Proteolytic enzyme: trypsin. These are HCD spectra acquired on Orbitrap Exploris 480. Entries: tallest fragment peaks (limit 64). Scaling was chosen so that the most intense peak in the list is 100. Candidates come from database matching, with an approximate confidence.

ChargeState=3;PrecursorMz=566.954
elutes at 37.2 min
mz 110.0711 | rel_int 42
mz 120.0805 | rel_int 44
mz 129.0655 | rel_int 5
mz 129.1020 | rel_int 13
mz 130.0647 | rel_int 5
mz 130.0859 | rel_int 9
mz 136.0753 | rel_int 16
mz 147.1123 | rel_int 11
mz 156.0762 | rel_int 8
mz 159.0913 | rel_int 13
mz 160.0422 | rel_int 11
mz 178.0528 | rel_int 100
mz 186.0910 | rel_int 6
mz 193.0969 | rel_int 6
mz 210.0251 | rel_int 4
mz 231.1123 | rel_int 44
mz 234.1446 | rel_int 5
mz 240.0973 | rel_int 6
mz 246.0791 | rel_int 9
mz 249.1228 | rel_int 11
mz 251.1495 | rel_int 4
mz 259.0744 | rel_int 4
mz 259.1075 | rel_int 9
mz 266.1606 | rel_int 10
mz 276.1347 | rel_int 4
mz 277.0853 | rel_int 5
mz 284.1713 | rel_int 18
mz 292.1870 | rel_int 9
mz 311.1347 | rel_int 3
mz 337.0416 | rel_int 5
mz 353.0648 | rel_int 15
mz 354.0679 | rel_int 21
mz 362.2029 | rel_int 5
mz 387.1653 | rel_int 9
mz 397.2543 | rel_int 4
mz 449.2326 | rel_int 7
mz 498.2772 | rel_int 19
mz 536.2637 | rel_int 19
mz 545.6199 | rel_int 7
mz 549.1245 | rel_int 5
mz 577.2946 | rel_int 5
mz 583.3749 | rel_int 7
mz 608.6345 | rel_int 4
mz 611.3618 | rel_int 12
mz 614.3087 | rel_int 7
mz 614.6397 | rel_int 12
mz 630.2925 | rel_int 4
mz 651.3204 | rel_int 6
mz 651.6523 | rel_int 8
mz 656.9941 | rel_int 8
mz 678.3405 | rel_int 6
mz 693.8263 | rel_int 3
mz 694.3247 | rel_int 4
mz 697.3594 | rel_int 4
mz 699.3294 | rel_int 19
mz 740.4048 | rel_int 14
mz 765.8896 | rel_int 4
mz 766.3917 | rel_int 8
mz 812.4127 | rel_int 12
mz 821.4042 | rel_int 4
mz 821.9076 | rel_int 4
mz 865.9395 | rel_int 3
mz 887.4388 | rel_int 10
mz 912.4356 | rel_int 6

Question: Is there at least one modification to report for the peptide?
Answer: Yes. Modification entry: oxidation on M7.

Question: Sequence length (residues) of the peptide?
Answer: Residue count: 15.

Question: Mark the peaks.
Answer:
147.1123  y1 +K
234.1446  y2 +S
362.2029  y4 +GA
449.2326  y5 +S
536.2637  y6 +S
699.3294  y7 +Y
812.4127  y8 +L
498.2772  b4
611.3618  b5 +I
740.4048  b6 +E
887.4388  b7 +M(+15.99)
129.1020  y1-H2O
130.0859  y1-NH3
545.6199  precursor-CH4SO(3+)
136.0753  Imm-Y

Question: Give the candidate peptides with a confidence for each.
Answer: LRNNIEM(+15.99)LYSSGASK
Chance of being right: 99%

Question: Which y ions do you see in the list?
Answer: y1, y2, y4, y5, y6, y7 and y8.

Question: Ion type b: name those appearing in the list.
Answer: b4, b5, b6 and b7.

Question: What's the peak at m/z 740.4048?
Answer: The signal at m/z 740.4048 corresponds to b6, namely the first 6 residues (LRNNIE), charge 1+.